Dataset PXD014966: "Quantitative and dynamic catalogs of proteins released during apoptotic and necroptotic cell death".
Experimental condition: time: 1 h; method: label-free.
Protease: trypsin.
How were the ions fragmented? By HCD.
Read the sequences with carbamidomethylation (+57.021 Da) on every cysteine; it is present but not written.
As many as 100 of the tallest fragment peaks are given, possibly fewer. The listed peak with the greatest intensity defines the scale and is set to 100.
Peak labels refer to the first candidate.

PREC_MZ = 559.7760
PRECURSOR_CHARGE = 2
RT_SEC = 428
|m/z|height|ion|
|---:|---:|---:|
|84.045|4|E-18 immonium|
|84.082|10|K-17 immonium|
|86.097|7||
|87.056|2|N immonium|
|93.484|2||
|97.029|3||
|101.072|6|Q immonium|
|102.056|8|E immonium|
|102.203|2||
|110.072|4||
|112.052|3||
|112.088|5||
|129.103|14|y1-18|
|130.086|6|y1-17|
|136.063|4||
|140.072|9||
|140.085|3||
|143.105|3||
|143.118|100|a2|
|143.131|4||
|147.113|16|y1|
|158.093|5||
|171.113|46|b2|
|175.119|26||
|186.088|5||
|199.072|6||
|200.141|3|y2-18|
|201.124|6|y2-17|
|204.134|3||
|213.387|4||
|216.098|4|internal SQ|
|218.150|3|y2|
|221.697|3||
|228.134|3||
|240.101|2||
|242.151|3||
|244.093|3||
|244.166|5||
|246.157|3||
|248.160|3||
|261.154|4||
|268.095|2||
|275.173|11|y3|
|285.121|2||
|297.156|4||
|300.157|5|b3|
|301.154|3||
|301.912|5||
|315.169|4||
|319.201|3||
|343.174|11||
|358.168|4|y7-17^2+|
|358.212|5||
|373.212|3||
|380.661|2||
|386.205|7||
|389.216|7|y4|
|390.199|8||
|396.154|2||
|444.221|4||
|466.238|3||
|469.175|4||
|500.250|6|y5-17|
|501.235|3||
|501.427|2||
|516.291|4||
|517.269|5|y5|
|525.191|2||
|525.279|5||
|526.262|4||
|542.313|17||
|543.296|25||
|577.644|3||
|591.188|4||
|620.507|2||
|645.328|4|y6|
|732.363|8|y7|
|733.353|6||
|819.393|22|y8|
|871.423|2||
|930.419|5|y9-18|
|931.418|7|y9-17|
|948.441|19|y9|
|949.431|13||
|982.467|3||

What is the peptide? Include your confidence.
- AVESSQQNGAK [very strong, 99%]